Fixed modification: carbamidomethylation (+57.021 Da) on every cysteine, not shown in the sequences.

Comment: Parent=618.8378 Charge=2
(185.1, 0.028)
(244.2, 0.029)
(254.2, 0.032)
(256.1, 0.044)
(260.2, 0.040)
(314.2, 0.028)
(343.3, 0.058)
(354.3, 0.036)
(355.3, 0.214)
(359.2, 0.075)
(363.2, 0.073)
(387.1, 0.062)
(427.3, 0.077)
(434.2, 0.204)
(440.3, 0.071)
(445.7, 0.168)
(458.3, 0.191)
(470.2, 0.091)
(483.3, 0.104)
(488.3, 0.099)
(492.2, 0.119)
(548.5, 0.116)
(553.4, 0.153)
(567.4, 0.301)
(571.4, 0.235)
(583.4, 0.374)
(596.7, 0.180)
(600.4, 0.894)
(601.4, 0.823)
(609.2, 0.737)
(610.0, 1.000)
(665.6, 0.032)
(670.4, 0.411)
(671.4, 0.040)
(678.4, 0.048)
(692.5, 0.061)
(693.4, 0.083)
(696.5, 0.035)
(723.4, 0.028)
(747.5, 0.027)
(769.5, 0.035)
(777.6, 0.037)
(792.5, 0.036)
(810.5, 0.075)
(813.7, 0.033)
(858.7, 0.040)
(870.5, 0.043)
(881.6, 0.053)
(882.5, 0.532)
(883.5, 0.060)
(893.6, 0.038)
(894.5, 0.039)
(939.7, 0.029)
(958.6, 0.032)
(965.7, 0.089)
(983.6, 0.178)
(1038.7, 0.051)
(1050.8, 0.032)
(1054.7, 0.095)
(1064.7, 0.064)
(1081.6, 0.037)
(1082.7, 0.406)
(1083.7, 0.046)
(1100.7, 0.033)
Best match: LFR[Label:13C(6)15N(4)]NEPDTVK[Label:13C(6)15N(2)]
Est. probability: 99%
Mods: a heavy SILAC label on R3 and a heavy SILAC label on K10; Elemental formula: C42[13C]12H87N9[15N]6O17; Monoisotopic mass: 1235.6629 Da; Mass error: -1.5 ppm; Intensity explained: 42%; Taxon: Staphylococcus aureus; Measured neutral mass: 1235.661 Da; Residues the ladder does not order: L1-R3
Assignments: [(254.2, "y2"), (355.3, "y3"), (427.3, "b3"), (470.2, "y4"), (483.3, "b8-H2O(2+)"), (553.4, "y9-H2O(2+)"), (567.4, "y5"), (610.0, "prec-H2O(2+)"), (670.4, "b5"), (671.4, "b5 iso1"), (678.4, "y6-H2O"), (696.5, "y6"), (792.5, "y7-H2O"), (810.5, "y7"), (882.5, "b7"), (883.5, "b7 iso1"), (958.6, "y8-H2O"), (965.7, "b8-H2O"), (983.6, "b8"), (1064.7, "b9-H2O"), (1082.7, "b9"), (1083.7, "b9 iso1")]

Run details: The sample was sourced from Staphylococcus aureus subsp. aureus str. Newman. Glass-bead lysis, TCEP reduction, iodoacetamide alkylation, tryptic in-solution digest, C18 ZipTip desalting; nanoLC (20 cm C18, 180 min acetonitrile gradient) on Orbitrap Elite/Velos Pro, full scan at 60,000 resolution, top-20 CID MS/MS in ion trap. Recorded for this sample: strain: Newman; material: cells; medium: chemically defined medium without methionine; treatment: methionine addition after methionine deprivation; dose: 10 mM methionine. Proteins were cut into peptides with trypsin. MS2 resolution: low (0.5 m/z tolerance).